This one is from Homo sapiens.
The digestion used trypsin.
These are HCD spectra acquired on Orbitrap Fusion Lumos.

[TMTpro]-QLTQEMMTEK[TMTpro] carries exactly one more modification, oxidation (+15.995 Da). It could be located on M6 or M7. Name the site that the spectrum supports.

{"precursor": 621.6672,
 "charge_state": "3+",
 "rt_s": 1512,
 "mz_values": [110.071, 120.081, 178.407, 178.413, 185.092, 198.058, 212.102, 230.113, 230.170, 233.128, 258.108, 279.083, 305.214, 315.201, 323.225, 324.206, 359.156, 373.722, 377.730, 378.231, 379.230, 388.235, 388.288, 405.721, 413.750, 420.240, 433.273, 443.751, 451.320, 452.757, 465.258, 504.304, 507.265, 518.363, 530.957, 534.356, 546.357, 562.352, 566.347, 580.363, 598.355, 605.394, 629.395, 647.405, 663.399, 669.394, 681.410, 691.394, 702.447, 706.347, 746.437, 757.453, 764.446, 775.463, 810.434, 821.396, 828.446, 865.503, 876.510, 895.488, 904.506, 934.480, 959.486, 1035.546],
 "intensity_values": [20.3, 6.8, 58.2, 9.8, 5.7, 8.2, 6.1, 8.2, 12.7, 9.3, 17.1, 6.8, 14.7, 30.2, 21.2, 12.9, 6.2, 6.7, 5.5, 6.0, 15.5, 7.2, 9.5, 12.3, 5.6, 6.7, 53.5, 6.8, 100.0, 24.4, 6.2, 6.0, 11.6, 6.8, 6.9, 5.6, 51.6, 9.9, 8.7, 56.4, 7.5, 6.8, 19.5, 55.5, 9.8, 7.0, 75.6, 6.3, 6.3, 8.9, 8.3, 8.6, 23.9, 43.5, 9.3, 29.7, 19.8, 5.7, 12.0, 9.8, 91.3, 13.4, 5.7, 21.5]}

With the modification at M7, the peptide reads [TMTpro]-QLTQEMM[Oxidation]TEK[TMTpro]. Modification at M7 explains y4 at 828.446 and b6 at 1035.546; modification at M6 does not.

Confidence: high
Assigned peaks: 451.320 = y1 | 580.363 = y2 | 681.410 = y3 | 828.446 = y4 | 959.486 = y5 | 433.273 = b1 | 546.357 = b2 | 647.405 = b3 | 775.463 = b4 | 904.506 = b5 | 1035.546 = b6 | 562.352 = y2-H2O | 663.399 = y3-H2O | 764.446 = y4-CH4SO | 810.434 = y4-H2O | 405.721 = y4-H2O²⁺ | 895.488 = y5-CH4SO | 629.395 = b3-H2O | 757.453 = b4-H2O | 518.363 = a2 | 876.510 = a5 | 212.102 = TQ-H2O internal | 230.113 = TQ internal | 258.108 = QE internal | 279.083 = MM[Oxidation] internal | 359.156 = TQE internal | 305.214 = cleaved tag